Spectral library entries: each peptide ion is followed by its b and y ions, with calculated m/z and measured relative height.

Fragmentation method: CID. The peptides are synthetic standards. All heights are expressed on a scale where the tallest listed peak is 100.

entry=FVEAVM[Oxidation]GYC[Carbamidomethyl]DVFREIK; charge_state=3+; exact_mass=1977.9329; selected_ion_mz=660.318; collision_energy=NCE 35
# mz,RelativeIntensity,Ion
195.12,0.1,y3(2+)
247.14,5.4,b2
260.20,0.6,y2
273.17,0.1,y4(2+)
346.71,0.2,y5(2+)
376.19,1.6,b3
389.24,0.1,y3
396.24,0.2,y6(2+)
447.22,1.5,b4
533.77,0.5,y8(2+)
545.34,0.2,y4
546.29,1.5,b5
615.30,1.1,y9(2+)
643.81,4.5,y10(2+)
692.41,0.2,y5
693.33,0.6,b6
717.33,8.5,y11(2+)
750.35,0.2,b7
766.87,9.5,y12(2+)
791.48,0.3,y6
795.86,0.5,b13(2+)
802.38,17.6,y13(2+)
860.38,1.7,b14(2+)
866.91,100.0,y14(2+)
913.41,0.2,b8
916.44,4.2,y15(2+)
916.92,4.2,b15(2+)
1066.54,0.1,y8
1073.44,0.1,b9
1188.47,0.1,b10

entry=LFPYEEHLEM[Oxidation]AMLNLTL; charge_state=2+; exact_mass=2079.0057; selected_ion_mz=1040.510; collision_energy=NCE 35
# mz,RelativeIntensity,Ion
346.23,0.8,y3
460.28,0.3,y4
515.26,0.3,b8(2+)
521.28,1.4,b4
573.36,1.9,y5
651.33,0.5,y11(2+)
653.29,1.1,b10(2+)
688.81,7.9,b11(2+)
704.40,0.9,y6
715.85,0.2,y12(2+)
754.33,13.8,b12(2+)
775.44,1.1,y7
779.36,2.0,b6
780.38,1.8,y13(2+)
810.88,15.8,b13(2+)
861.91,4.4,y14(2+)
916.42,9.2,b7
922.47,3.7,y8
924.44,100.0,b15(2+)
983.97,10.3,y16(2+)
1029.50,12.6,b8
1158.55,3.4,b9
1164.60,0.1,y10
1301.66,1.6,y11
1305.58,7.1,b10
1376.62,5.1,b11
1430.70,1.1,y12
1507.66,16.6,b12
1559.74,0.8,y13
1620.74,10.1,b13
1722.81,0.2,y14
1734.79,1.5,b14
1819.86,1.4,y15
1847.87,2.1,b15

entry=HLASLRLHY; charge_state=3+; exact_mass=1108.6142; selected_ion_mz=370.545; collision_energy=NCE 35
# mz,RelativeIntensity,Ion
160.07,0.1,y2(2+)
182.08,29.9,y1
205.11,0.9,b4(2+)
251.15,30.8,b2
294.67,0.6,y4(2+)
319.14,3.1,y2
322.19,1.9,b3
339.71,13.3,b6(2+)
351.21,3.2,y5(2+)
394.72,4.0,y6(2+)
396.25,19.0,b7(2+)
409.22,2.2,b4
430.24,39.1,y7(2+)
432.22,2.1,y3
464.78,100.0,b8(2+)
486.78,27.0,y8(2+)
522.30,1.4,b5
588.33,1.1,y4
678.40,15.7,b6
701.41,0.7,y5
788.44,2.0,y6
791.49,6.2,b7
859.48,0.4,y7

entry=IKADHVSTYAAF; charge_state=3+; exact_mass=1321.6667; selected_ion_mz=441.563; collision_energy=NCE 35
# mz,RelativeIntensity,Ion
157.12,0.1,b3(2+)
166.09,68.5,y1
214.63,0.1,b4(2+)
237.12,14.2,y2
242.19,0.2,b2
283.16,0.2,b5(2+)
308.16,0.9,y3
313.22,0.5,b3
376.21,0.2,b7(2+)
426.73,1.8,b8(2+)
428.25,0.2,b4
448.22,0.1,y8(2+)
471.22,0.2,y4
505.73,0.2,y9(2+)
541.25,0.3,y10(2+)
579.30,100.0,b11(2+)
605.30,0.3,y11(2+)
659.30,0.1,y6
664.38,0.3,b6
751.41,0.1,b7
758.37,0.1,y7
852.46,0.1,b8
895.43,0.1,y8
1010.46,0.1,y9
1015.52,0.1,b9
1086.56,0.1,b10

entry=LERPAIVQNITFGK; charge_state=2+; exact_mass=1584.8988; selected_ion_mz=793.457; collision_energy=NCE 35
# mz,RelativeIntensity,Ion
243.13,3.6,b2
351.20,58.3,y3
399.24,47.6,b3
404.22,1.8,y7(2+)
452.25,74.7,y4
454.27,8.4,b8(2+)
496.29,3.7,b4
510.30,3.0,y9(2+)
511.29,21.2,b9(2+)
545.82,5.1,y10(2+)
565.33,17.3,y5
567.32,27.2,b5
567.84,27.2,b10(2+)
594.34,4.8,y11(2+)
618.36,31.8,b11(2+)
672.39,88.9,y12(2+)
679.38,29.7,y6
680.41,71.7,b6
691.89,10.7,b12(2+)
720.40,15.7,b13(2+)
736.91,31.9,y13(2+)
779.48,65.3,b7
807.44,15.7,y7
906.50,37.2,y8
907.54,77.5,b8
1019.59,11.7,y9
1021.58,48.5,b9
1090.63,3.4,y10
1134.66,100.0,b10
1187.68,88.2,y11
1235.71,87.7,b11
1343.78,2.4,y12
1382.78,60.2,b12
1439.80,33.8,b13
1472.82,0.6,y13

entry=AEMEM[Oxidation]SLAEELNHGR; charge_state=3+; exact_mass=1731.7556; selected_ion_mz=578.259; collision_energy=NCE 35
# mz,RelativeIntensity,Ion
175.12,0.1,y1
185.10,0.4,y3(2+)
201.09,7.0,b2
232.14,0.2,y2
242.12,0.3,y4(2+)
298.67,0.5,y5(2+)
332.13,1.2,b3
363.19,1.0,y6(2+)
369.20,0.6,y3
427.71,0.9,y7(2+)
461.17,1.4,b4
463.23,2.9,y8(2+)
483.24,1.1,y4
519.77,1.3,y9(2+)
563.29,9.1,y10(2+)
596.33,0.7,y5
608.21,1.2,b5
636.80,12.2,y11(2+)
695.24,0.7,b6
701.33,26.0,y12(2+)
766.85,100.0,y13(2+)
779.83,0.2,b14(2+)
808.32,0.5,b7
831.37,2.5,y14(2+)
854.41,0.5,y7
879.36,0.6,b8
925.45,0.5,y8
1008.40,0.2,b9
1038.53,0.1,y9
1125.56,0.1,y10
1137.44,0.1,b10
1250.53,0.1,b11
1364.57,0.1,b12
1401.64,0.1,y12

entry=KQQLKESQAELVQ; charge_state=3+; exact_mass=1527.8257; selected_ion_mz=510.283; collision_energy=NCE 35
# mz,RelativeIntensity,Ion
147.08,1.9,y1
246.14,1.1,y2
257.16,0.1,b2
313.70,0.1,b5(2+)
359.23,0.4,y3
378.22,0.1,b6(2+)
385.22,0.2,b3
421.74,0.1,b7(2+)
485.77,0.4,b8(2+)
488.27,0.3,y4
498.30,1.4,b4
516.27,0.1,y9(2+)
521.29,0.4,b9(2+)
559.31,0.1,y5
585.81,2.9,b10(2+)
626.40,0.2,b5
636.84,0.1,y11(2+)
642.35,6.9,b11(2+)
687.37,0.1,y6
691.89,100.0,b12(2+)
700.87,0.8,y12(2+)
755.44,0.2,b6
774.40,0.1,y7
842.47,0.1,b7
903.44,0.1,y8
970.53,0.1,b8
1041.57,0.1,b9
1170.61,0.1,b10
1283.70,0.1,b11

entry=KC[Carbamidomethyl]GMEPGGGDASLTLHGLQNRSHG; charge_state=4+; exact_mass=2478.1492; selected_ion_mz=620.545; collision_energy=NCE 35
# mz,RelativeIntensity,Ion
190.76,1.0,y5(3+)
213.10,3.5,y2
233.45,0.9,y6(3+)
239.10,0.9,b4(2+)
271.14,2.3,y7(3+)
289.13,3.1,b2
290.15,2.8,y8(3+)
300.13,2.0,y3
303.62,1.4,b5(2+)
346.15,1.7,b3
349.67,2.2,y6(2+)
352.15,3.7,b6(2+)
373.53,10.4,y10(3+)
380.66,3.2,b7(2+)
406.21,3.8,y7(2+)
407.21,3.5,y11(3+)
409.17,4.8,b8(2+)
434.72,8.5,y8(2+)
437.68,8.6,b9(2+)
444.91,6.4,y12(3+)
456.23,5.0,y4
473.92,15.7,y13(3+)
477.19,14.4,b4
495.19,19.1,b10(2+)
497.60,19.5,y14(3+)
503.25,24.8,y9(2+)
530.71,13.2,b11(2+)
535.94,21.1,y15(3+)
559.79,15.6,y10(2+)
570.27,15.0,y5
573.96,28.6,y17(3+)
574.23,41.8,b12(2+)
592.96,17.4,y18(3+)
606.24,85.4,b5
610.32,44.8,y11(2+)
625.31,2.7,y19(3+)
630.77,1.8,b13(2+)
637.30,2.8,b19(3+)
666.86,48.8,y12(2+)
668.33,8.8,y20(3+)
675.32,3.0,b20(3+)
681.29,9.0,b14(2+)
698.33,7.8,y6
703.29,3.7,b6
710.38,100.0,y13(2+)
727.35,3.8,b21(3+)
737.84,11.5,b15(2+)
745.89,64.3,y14(2+)
756.36,3.5,b22(3+)
760.31,20.9,b7
784.36,28.1,y23(3+)
803.41,34.5,y15(2+)
811.42,10.7,y7
817.33,12.3,b8
831.92,36.7,y16(2+)
860.43,41.2,y17(2+)
868.44,17.3,y8
874.35,7.6,b9
888.94,63.5,y18(2+)
891.42,4.0,b18(2+)
937.47,34.2,y19(2+)
955.45,4.8,b19(2+)
989.38,8.1,b10
1001.99,3.3,y20(2+)
1005.50,5.5,y9
1012.47,0.8,b20(2+)
1060.42,2.6,b11
1067.51,6.4,y21(2+)
1090.52,0.4,b21(2+)
1118.58,1.0,y10
1147.45,1.0,b12
1219.63,0.1,y11
1260.53,0.1,b13
1332.71,0.1,y12
1474.67,0.2,b15

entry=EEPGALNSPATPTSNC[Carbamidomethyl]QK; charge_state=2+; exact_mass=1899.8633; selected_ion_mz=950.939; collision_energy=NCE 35
# mz,RelativeIntensity,Ion
356.15,0.2,b3
413.17,0.1,b4
435.20,0.6,y3
484.20,1.0,b5
549.24,1.3,y4
552.26,0.6,y10(2+)
595.78,0.2,y11(2+)
597.29,1.7,b6
636.28,1.9,y5
709.34,1.1,y13(2+)
711.33,1.8,b7
737.32,0.7,y6
744.86,0.6,y14(2+)
773.37,0.4,y15(2+)
798.36,4.8,b8
821.90,100.0,y16(2+)
834.38,22.3,y7
886.42,3.0,y17(2+)
895.42,1.2,b9
935.43,6.7,y8
966.45,0.8,b10
1006.46,0.9,y9
1067.50,5.6,b11
1103.52,19.8,y10
1164.55,0.1,b12
1190.55,9.4,y11
1265.60,0.6,b13
1304.59,8.3,y12
1352.63,0.3,b14
1417.67,2.9,y13
1466.68,0.5,b15
1488.71,0.4,y14
1545.73,0.3,y15
1626.71,0.1,b16
1642.79,0.4,y16
1754.77,0.3,b17

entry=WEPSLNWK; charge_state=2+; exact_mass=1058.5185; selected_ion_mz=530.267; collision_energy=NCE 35
# mz,RelativeIntensity,Ion
316.13,46.8,b2
333.19,0.3,y2
372.71,8.3,y6(2+)
413.18,0.3,b3
437.23,0.2,y7(2+)
447.24,0.6,y3
500.21,0.3,b4
560.32,0.3,y4
613.30,0.4,b5
647.35,0.9,y5
727.34,0.5,b6
744.40,100.0,y6
873.45,0.7,y7
913.42,1.5,b7

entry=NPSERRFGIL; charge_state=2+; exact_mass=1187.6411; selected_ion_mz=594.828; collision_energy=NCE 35
# mz,RelativeIntensity,Ion
212.10,2.7,b2
245.19,4.7,y2
299.14,1.5,b3
302.21,0.7,y3
303.19,0.5,y5(2+)
370.69,14.0,b6(2+)
381.24,55.3,y6(2+)
428.18,6.1,b4
444.23,5.4,b7(2+)
445.76,12.5,y7(2+)
449.28,6.3,y4
472.74,21.0,b8(2+)
489.28,10.4,y8(2+)
529.28,100.0,b9(2+)
584.28,7.2,b5
605.38,9.9,y5
740.38,2.5,b6
761.48,25.7,y6
887.45,1.0,b7
890.52,2.0,y7
944.47,6.2,b8
977.55,1.5,y8
1057.55,3.4,b9
1074.61,1.0,y9

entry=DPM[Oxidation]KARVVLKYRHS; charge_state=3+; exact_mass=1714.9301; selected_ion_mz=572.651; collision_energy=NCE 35
# mz,RelativeIntensity,Ion
200.11,0.6,y3(2+)
213.09,3.7,b2
243.11,5.6,y2
280.13,1.6,b5(2+)
281.64,1.8,y4(2+)
345.69,2.1,y5(2+)
358.18,12.5,b6(2+)
360.12,1.1,b3
402.23,6.6,y6(2+)
407.72,5.1,b7(2+)
451.76,3.7,y7(2+)
457.25,17.8,b8(2+)
488.22,9.8,b4
501.30,12.4,y8(2+)
513.79,100.0,b9(2+)
559.25,15.5,b5
562.27,31.9,y4
579.35,1.0,y9(2+)
659.37,3.3,b11(2+)
678.91,22.3,y11(2+)
690.37,14.7,y5
715.36,2.2,b6
737.42,10.1,b12(2+)
752.43,5.0,y12(2+)
800.96,1.8,y13(2+)
803.45,17.0,y6
805.95,7.8,b13(2+)
814.42,2.4,b7
902.52,2.5,y7
913.49,4.1,b8
1001.59,0.2,y8
1026.58,1.7,b9
1154.67,0.2,b10